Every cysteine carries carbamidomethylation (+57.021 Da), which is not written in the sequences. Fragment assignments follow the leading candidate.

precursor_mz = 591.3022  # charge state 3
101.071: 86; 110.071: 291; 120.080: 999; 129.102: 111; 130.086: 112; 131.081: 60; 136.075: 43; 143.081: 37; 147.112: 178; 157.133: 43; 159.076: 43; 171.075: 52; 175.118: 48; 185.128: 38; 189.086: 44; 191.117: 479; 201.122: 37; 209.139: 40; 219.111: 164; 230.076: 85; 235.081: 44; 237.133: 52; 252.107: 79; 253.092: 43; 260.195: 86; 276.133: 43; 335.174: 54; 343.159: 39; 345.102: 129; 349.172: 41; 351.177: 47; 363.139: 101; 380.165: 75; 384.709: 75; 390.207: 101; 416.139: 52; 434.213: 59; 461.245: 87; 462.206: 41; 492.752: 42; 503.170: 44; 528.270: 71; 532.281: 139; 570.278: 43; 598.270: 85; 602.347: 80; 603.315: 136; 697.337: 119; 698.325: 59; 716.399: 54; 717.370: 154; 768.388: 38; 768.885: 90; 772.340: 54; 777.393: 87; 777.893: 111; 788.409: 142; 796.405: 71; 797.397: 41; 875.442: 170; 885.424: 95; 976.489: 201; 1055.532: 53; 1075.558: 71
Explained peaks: y1 +K (147.112); y2 +I (260.195); y5 +NDL (602.347); y6 +D (717.370); y7 +A (788.409); y8 +S (875.442); y9 +T (976.489); y10 +V (1075.558); y14++ (777.393); b2 +AF (219.111); b5 +QNH (598.270); b6 +V (697.337); b6++ (349.172); b7 +V (796.405); b10++ +TSA (528.270); y1-H2O (129.102); y1-NH3 (130.086); y14-H2O++ (768.388); y14-NH3++ (768.885); a2 (191.117); a5 (570.278); SA-CO internal (131.081); SA internal (159.076); TS-H2O internal (171.075); TS internal (189.086); VT internal (201.122); HV-CO internal (209.139); DN internal (230.076); HV internal (237.133); NH internal (252.107); FQ internal (276.133); NDL internal (343.159); DND internal (345.102); NHV internal (351.177); QNH internal (380.165); ADND internal (416.139); imm Q (101.071); imm H (110.071); imm F (120.080); y14++ isotope (777.893)
Peptide call: AFQNHVVTSADNDLIK [99%]
Formula: C77H122N22O26
Precursor error: -3.0 ppm
Bond coverage: 10 of 15
Precursor neutral mass: 1770.885 Da
Residues the ladder does not order: A1-F2, Q3-H5, N12-L14

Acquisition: Sample from Brugia malayi. Sample details: material: whole worms; time: adult male; treatment: PNGase F deglycosylation in 18O water; extract: total tryptic peptides (no enrichment). The protein sample was treated with trypsin for digestion. MS instrument: Q Exactive.